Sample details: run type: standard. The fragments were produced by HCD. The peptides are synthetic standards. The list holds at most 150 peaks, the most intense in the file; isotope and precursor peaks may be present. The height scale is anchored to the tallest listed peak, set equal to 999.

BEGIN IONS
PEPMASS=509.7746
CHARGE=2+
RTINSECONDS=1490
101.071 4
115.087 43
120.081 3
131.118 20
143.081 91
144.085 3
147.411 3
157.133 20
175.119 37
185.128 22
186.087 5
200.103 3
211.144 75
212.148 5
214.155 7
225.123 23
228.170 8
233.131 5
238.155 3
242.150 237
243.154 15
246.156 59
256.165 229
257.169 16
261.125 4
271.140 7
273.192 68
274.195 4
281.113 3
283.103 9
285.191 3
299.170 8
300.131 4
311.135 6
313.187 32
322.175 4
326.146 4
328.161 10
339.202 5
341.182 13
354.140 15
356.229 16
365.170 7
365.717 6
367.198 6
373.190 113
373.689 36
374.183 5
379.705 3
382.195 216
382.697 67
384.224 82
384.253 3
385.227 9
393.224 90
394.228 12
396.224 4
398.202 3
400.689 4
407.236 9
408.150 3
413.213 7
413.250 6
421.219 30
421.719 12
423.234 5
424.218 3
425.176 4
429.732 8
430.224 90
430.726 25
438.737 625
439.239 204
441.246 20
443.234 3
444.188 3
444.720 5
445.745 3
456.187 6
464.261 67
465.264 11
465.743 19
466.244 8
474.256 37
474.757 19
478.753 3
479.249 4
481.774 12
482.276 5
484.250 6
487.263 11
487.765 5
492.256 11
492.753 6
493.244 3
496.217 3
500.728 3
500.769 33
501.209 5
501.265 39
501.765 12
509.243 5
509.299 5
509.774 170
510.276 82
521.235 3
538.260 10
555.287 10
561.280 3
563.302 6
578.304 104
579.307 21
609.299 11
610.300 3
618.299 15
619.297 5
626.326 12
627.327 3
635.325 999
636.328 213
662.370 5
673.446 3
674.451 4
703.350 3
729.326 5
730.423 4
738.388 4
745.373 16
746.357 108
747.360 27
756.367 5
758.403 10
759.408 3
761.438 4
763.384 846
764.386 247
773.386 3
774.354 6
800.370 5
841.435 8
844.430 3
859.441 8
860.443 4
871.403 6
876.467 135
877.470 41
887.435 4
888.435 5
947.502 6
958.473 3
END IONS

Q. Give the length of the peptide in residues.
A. Number of residues: 10.

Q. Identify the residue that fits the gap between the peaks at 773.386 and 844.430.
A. Observed 71.044, residue mass 71.037, matched to alanine (A).

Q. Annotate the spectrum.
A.
- y1 +R, 175.119
- y2 +A, 246.156
- y3 +F, 393.224
- y4 +A, 464.261
- y5 +N, 578.304
- y6 +G, 635.325
- y7 +Q, 763.384
- y7++, 382.195
- y8 +I, 876.467
- y8++, 438.737
- y9 +A, 947.502
- y9++, 474.256
- b2 +AA, 143.081
- b3 +I, 256.165
- b4 +Q, 384.224
- b5 +G, 441.246
- b6 +N, 555.287
- b7 +A, 626.326
- b8 +F, 773.386
- b9 +A, 844.430
- y5-NH3, 561.280
- y6-NH3, 618.299
- y7-NH3, 746.357
- y8-NH3, 859.441
- y8-NH3++, 430.224
- y9-NH3++, 465.743
- b3-H2O, 238.155
- b4-NH3, 367.198
- b5-H2O, 423.234
- b5-NH3, 424.218
- b6-NH3, 538.260
- b7-NH3, 609.299
- b8-NH3, 756.367
- a2, 115.087
- a3, 228.170
- a4, 356.229
- a5, 413.250
- precursor-H2O++, 500.769
- precursor-NH3++, 501.265
- precursor++, 509.774
- internal AI-CO, 157.133
- internal AI, 185.128
- internal QG, 186.087
- internal IQ-CO, 214.155
- internal IQ, 242.150
- internal IQG, 299.170
- internal QGN, 300.131
- internal AIQ, 313.187
- internal IQGN, 413.213
- imm Q, 101.071
- imm F, 120.081
- b2 isotope, 144.085
- internal IQ isotope, 243.154
- b3 isotope, 257.169
- y7++ isotope, 382.697
- b4 isotope, 385.227
- y3 isotope, 394.228
- y8-NH3++ isotope, 430.726
- y8++ isotope, 439.239
- y4 isotope, 465.264
- y9-NH3++ isotope, 466.244
- y9++ isotope, 474.757
- precursor-NH3++ isotope, 501.765
- precursor++ isotope, 510.276
- y5 isotope, 579.307
- b7-NH3 isotope, 610.300
- y6-NH3 isotope, 619.297
- b7 isotope, 627.327
- y6 isotope, 636.328
- y7-NH3 isotope, 747.360
- y7 isotope, 764.386
- y8-NH3 isotope, 860.443
- y8 isotope, 877.470

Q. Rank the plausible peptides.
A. AAIQGNAFAR, near certain

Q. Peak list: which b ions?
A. b2, b3, b4, b5, b6, b7, b8 and b9.

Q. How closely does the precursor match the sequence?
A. Calc. m/z 509.7751, error -0.9 ppm.

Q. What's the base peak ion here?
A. The identity of the m/z 635.325 peak is y6: the last 6 residues (GNAFAR), charge 1+.

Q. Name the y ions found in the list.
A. y1, y2, y3, y4, y5, y6, y7, y8 and y9.